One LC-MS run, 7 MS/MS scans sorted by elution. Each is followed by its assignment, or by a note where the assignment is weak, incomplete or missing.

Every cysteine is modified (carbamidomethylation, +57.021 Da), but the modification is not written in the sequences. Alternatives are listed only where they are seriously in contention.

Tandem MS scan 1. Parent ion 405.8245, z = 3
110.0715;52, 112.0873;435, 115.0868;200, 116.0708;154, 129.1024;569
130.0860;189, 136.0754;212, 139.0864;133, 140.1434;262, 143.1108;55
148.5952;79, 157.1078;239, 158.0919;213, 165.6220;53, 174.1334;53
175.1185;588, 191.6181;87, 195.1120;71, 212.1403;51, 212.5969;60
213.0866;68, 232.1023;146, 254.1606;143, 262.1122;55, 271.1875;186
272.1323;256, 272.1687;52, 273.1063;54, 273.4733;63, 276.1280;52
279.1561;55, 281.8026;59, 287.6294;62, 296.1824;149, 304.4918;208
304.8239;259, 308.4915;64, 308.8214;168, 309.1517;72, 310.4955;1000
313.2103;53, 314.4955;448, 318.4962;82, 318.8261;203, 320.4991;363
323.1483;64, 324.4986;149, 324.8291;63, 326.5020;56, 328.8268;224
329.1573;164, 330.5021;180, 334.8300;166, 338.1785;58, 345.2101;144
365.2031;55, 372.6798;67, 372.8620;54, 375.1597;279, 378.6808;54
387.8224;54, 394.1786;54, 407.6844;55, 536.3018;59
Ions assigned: nothing assigned
Proposed peptides: no peptide assigned

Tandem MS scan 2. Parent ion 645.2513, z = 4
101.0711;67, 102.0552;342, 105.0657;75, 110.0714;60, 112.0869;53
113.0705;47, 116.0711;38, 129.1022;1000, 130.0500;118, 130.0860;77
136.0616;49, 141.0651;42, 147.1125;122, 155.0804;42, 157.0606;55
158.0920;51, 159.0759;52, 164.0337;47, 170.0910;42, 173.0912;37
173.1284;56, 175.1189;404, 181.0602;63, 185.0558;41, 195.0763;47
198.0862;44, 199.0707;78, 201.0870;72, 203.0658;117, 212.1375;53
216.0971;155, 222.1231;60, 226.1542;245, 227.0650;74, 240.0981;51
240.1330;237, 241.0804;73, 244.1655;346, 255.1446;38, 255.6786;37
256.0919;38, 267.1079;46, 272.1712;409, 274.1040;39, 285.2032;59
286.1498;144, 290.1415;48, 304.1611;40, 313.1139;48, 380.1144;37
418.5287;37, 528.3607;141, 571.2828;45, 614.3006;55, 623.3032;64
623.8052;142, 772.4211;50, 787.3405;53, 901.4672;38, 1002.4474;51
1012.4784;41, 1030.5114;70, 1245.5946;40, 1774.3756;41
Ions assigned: nothing assigned
Proposed peptides: unidentified

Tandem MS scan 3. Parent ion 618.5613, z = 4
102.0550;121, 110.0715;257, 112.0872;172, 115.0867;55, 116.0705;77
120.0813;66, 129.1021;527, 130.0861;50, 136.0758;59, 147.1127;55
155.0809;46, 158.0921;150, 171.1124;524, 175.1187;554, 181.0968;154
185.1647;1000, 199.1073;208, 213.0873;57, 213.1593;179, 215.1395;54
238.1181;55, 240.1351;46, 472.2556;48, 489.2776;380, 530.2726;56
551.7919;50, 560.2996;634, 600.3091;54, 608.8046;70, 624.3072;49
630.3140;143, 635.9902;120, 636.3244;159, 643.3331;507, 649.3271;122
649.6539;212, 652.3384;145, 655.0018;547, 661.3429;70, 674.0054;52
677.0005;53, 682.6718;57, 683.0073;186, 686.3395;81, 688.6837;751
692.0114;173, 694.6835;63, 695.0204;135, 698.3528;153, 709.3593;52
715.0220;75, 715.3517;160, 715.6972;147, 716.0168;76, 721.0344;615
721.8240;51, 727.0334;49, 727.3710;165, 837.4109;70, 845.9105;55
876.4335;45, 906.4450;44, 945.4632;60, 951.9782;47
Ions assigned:
102.0550 → Imm-E
110.0715 → Imm-H
112.0872 → Imm-R-NH3
136.0758 → Imm-Y
158.0921 → y1-NH3
175.1187 → y1
185.1647 → a2
213.1593 → b2
472.2556 → y4-NH3
489.2776 → y4
551.7919 → y9-NH3^2+
560.2996 → y9^2+
643.3331 → y11-H3PO4^2+
906.4450 → y7-NH3
Proposed peptides:
  LVPTGPTHREPS(+79.97)PVRYDNLSR, probability 55%
  LVPT(+79.97)GPTHREPSPVRYDNLSR, probability 20%
  LVPTGPT(+79.97)HREPSPVRYDNLSR, probability 15%
The doubt is over which residue is modified.
Source protein: Palmitoyltransferase ZDHHC5 (ZDHHC5, Q9C0B5)

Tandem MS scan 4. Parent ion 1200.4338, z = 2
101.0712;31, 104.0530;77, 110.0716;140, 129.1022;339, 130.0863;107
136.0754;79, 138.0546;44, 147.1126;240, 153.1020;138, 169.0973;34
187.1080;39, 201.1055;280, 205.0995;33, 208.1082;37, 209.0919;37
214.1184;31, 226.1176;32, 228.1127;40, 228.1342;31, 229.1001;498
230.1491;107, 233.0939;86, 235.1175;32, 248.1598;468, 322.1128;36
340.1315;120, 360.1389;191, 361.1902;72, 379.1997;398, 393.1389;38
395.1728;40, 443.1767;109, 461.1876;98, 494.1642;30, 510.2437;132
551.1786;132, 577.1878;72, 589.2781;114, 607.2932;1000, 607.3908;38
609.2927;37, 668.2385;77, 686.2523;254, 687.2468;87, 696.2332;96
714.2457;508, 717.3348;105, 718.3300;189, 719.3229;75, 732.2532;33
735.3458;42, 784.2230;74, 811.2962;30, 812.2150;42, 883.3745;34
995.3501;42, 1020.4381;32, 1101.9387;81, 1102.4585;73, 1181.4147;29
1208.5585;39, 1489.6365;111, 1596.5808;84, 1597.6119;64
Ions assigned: nothing assigned
Proposed peptides: unassigned

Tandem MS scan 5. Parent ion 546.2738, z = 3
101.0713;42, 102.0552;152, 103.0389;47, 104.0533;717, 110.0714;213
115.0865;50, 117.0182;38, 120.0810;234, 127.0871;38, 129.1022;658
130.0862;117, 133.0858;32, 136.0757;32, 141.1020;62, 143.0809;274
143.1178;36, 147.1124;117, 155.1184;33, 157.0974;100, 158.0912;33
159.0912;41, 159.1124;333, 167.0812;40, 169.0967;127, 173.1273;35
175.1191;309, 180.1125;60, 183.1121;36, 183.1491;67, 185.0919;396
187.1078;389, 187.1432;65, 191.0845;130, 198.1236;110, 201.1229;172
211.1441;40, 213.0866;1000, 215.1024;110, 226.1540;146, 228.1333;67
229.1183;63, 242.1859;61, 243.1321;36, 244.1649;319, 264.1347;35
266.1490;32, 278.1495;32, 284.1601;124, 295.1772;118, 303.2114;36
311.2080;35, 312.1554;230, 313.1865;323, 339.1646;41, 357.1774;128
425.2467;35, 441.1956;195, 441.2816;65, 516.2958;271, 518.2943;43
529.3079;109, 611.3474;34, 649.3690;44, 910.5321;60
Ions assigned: nothing assigned
Proposed peptides: unidentified

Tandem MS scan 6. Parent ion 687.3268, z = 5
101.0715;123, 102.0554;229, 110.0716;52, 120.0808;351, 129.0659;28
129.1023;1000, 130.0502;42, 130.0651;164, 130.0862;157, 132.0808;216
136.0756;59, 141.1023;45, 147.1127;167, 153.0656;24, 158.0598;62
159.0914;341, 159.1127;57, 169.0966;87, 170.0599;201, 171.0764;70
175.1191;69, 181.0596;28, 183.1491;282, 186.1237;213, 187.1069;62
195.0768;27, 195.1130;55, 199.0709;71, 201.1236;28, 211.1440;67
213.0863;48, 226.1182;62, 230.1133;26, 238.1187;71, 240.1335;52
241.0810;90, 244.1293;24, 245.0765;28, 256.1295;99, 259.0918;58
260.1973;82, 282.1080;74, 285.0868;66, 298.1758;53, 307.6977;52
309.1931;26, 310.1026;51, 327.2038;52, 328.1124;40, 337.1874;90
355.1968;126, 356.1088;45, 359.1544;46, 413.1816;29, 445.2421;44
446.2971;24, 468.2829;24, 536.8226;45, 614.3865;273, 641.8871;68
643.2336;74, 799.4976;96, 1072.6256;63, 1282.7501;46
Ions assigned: nothing assigned
Proposed peptides: no reliable match

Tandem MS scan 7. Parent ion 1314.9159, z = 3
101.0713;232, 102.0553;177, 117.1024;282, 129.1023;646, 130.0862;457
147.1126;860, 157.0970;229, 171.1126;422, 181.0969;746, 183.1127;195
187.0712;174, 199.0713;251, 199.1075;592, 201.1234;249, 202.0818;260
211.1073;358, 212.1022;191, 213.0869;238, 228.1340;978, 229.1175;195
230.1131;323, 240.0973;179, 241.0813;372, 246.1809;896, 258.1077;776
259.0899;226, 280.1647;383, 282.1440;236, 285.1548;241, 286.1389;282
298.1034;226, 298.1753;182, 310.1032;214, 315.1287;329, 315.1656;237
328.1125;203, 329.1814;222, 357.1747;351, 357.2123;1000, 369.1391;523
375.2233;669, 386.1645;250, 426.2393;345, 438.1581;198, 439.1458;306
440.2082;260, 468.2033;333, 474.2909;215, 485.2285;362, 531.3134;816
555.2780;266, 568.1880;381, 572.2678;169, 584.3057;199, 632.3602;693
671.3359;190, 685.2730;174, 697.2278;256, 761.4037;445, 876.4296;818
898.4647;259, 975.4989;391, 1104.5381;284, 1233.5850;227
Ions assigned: nothing assigned
Proposed peptides: unassigned

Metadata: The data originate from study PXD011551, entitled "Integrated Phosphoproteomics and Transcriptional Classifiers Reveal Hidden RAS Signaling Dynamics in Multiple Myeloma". The sample under study is from Homo sapiens. Experimental condition: health: multiple myeloma; strain: MM.1S; extract: phosphopeptide enrichment (Fe3+-IMAC). Digestion protease: trypsin. The spectra come from Q Exactive Plus, and fragmentation was by HCD.